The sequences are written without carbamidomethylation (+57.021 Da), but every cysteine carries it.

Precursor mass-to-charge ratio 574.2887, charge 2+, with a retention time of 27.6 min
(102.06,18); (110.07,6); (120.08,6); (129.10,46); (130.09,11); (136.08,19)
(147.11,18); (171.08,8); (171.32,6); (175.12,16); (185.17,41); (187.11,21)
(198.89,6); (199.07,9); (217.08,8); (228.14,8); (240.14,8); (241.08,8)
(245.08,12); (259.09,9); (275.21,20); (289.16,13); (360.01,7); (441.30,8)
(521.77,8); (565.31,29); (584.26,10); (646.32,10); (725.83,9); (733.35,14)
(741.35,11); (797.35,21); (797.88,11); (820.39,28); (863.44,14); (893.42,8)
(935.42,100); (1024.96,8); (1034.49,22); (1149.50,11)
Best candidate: IVDSSEVENR (prob. 0.99)
Modifications: none
Mass error: +9.7 ppm
Matched intensity: 40%
Residues the ladder does not order: E6-E8
Fragment annotation:
(102.06,18) = Imm-E; (110.07,6) = ?; (120.08,6) = ?; (129.10,46) = ?; (130.09,11) = ?; (136.08,19) = ?
(147.11,18) = ?; (171.08,8) = ?; (171.32,6) = ?; (175.12,16) = y1; (185.17,41) = a2; (187.11,21) = ?
(198.89,6) = ?; (199.07,9) = ?; (217.08,8) = ?; (228.14,8) = ?; (240.14,8) = ?; (241.08,8) = ?
(245.08,12) = ?; (259.09,9) = ?; (275.21,20) = ?; (289.16,13) = y2; (360.01,7) = ?; (441.30,8) = ?
(521.77,8) = ?; (565.31,29) = ?; (584.26,10) = ?; (646.32,10) = y5; (725.83,9) = ?; (733.35,14) = y6
(741.35,11) = ?; (797.35,21) = ?; (797.88,11) = ?; (820.39,28) = y7; (863.44,14) = ?; (893.42,8) = ?
(935.42,100) = y8; (1024.96,8) = ?; (1034.49,22) = y9; (1149.50,11) = ?

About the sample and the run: Protein cleavage by trypsin. The fragmentation method was HCD, and the measurements were made on Orbitrap Fusion Lumos.